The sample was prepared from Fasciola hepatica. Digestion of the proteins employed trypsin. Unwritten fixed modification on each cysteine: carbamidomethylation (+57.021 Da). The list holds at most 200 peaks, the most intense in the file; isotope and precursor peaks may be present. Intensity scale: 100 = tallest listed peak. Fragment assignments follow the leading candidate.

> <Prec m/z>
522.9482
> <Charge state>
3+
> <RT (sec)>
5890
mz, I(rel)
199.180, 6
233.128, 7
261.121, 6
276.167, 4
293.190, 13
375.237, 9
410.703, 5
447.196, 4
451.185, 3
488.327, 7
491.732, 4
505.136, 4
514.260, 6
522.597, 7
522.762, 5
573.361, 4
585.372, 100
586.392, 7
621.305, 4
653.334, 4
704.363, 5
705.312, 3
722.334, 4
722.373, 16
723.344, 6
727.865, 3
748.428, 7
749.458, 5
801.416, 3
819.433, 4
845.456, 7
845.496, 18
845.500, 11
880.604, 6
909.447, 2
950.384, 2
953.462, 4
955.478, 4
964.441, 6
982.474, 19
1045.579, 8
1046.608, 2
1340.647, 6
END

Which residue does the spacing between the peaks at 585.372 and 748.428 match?
Difference 163.056, in line with tyrosine (Y) (residue mass 163.063).

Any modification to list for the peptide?
No, none to report.

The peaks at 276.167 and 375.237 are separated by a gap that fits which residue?
The match is valine (V): gap 99.070, residue mass 99.068.

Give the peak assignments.
| m/z | ion |
|---|---|
| 488.327 | y4 |
| 585.372 | y5 |
| 293.190 | y5^2 |
| 748.428 | y6 |
| 845.496 | y7 |
| 276.167 | b2 |
| 375.237 | b3 |
| 621.305 | b5 |
| 982.474 | b8 |
| 491.732 | b8^2 |
| 964.441 | b8-H2O |
| 233.128 | internal PY-CO |
| 261.121 | internal PY |

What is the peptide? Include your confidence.
FKVDMTPYPIISR
How sure: 99%
Other contenders: none